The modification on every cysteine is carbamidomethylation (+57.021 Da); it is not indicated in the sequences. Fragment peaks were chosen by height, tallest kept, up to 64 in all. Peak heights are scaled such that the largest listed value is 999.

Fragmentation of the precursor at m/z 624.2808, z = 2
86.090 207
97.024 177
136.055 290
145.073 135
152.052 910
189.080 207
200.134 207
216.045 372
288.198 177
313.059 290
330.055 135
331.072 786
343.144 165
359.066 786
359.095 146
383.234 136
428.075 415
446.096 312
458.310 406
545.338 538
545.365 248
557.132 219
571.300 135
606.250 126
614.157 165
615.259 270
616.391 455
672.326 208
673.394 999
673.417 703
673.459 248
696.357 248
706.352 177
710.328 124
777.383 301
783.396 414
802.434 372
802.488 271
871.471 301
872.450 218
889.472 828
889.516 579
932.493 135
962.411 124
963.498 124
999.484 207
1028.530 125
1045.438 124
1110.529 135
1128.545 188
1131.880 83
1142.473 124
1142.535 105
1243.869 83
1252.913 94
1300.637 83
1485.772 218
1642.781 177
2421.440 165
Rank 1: DY(+79.97)SEGASGLLR - near certain
Mods: phosphorylation on Y2 | Monoisotopic mass: 1246.5231 Da | Error: +19.2 ppm | Share of listed intensity explained: 38% | Cleavages seen: 6 of 10 | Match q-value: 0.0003 | Source protein: Z-ring associated protein G (zapG, P0ADW5) | Position in protein: 116-126 | Protein's organism: Escherichia coli | Order not fixed by the main ion series: D1-Y2, G5-A6, G8-L9, L10-R11
Peak labels: y(2) +LR = 288.20, y(4) +GL = 458.31, y(5) +S = 545.34, y(7) +GA = 673.39, y(8) +E = 802.43, y(9) +S = 889.47, b(2) +DY(+79.97) = 359.07, b(3) +S = 446.10, y(9)-18 = 871.47, y(9)-17 = 872.45, b(4)-18 = 557.13, b(5)-18 = 614.16, a(2) = 331.07, prec-18^2 = 615.26

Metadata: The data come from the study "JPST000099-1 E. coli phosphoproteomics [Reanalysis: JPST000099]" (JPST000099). Organism: Escherichia coli. Recorded for this sample: extract: phosphopeptide enrichment. The peptides result from digestion with trypsin. Spectra from TripleTOF 5600.